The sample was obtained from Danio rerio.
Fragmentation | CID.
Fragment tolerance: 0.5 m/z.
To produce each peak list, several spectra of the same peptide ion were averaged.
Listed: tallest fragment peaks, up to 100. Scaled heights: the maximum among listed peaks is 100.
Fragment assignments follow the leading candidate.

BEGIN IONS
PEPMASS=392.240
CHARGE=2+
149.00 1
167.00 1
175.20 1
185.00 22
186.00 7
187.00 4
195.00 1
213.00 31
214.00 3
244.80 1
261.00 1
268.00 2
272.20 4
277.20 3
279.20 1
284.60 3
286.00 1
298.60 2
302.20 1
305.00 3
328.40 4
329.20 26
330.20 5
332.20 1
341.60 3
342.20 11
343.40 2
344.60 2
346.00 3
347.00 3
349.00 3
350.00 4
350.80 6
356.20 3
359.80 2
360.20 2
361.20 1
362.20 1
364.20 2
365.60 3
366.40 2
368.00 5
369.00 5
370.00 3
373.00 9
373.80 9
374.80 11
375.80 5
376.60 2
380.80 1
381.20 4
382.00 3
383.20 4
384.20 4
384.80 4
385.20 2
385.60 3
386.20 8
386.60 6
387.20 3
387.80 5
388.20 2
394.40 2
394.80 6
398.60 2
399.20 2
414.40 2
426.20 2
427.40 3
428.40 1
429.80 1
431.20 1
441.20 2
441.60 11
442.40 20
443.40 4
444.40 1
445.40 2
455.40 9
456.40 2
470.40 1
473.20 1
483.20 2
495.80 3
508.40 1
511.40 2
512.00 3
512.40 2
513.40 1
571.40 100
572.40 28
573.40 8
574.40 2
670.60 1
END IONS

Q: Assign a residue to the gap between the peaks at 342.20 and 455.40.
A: The peaks are 113.20 apart, matching leucine or isoleucine (L/I) with residue mass 113.08.

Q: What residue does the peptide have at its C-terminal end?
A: Arginine, symbol R.

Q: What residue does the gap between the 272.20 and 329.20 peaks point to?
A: The interval measures 57.00 and matches glycine (G), residue mass 57.02.

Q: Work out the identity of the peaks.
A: [(272.20, "y2"), (329.20, "y3"), (442.40, "y4"), (571.40, "y5"), (213.00, "b2"), (342.20, "b3"), (455.40, "b4"), (512.40, "b5"), (443.40, "y4+i"), (456.40, "b4+i"), (572.40, "y5+i")]

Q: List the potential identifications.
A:
1. LVEIGPR, 99%

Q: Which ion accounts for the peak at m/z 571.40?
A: Peak m/z 571.40 -> y5: the last 5 residues (EIGPR), charge 1+.

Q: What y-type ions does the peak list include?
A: y2, y3, y4 and y5.

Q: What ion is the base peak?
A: At m/z 571.40 the ion is y5, which denotes the last 5 residues (EIGPR), charge 1+.

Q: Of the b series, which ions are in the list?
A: b2, b3, b4 and b5.